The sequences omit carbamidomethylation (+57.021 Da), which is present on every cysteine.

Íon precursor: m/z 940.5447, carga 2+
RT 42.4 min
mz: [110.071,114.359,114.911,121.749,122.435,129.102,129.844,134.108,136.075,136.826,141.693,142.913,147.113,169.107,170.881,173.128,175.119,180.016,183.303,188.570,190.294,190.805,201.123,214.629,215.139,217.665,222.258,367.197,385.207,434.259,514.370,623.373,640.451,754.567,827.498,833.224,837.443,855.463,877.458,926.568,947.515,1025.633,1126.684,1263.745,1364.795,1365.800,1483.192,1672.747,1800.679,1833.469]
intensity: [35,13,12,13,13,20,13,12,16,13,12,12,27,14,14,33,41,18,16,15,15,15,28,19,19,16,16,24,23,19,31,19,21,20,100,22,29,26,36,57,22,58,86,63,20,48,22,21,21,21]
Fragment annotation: 175.12 (y1), 514.37 (y4), 827.50 (y7), 926.57 (y8), 1025.63 (y9), 1126.68 (y10), 1263.75 (y11), 1364.80 (y12), 201.12 (b2), 855.46 (b8), 623.37 (y11-H2O++), 385.21 (b4-H2O), 837.44 (b8-H2O), 173.13 (a2), 215.14 (int(TL)), 110.07 (immonium H)
Leading candidate: VTTTLTHTVVPTDILIR
Certainty: near certain
Formula: C84H146N22O26
Monoisotopic mass: 1879.0779 Da
Mass error: -1.6 ppm
Intensity explained: 51%
Bonds covered: 9 of 16
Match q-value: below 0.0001
Measured neutral mass: 1879.075 Da
Residues whose order the peaks leave open: V1-T2, T3-L5, P11-D13

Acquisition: The sample was prepared from Prevotella intermedia ATCC 25611 = DSM 20706. Sample conditions: strain: ATCC 25611; medium: brain-heart infusion and tryptic soy broth with hemin, vitamin K and cysteine; time: 24 h growth. For digestion, trypsin was used. Data acquired on Orbitrap Fusion Lumos.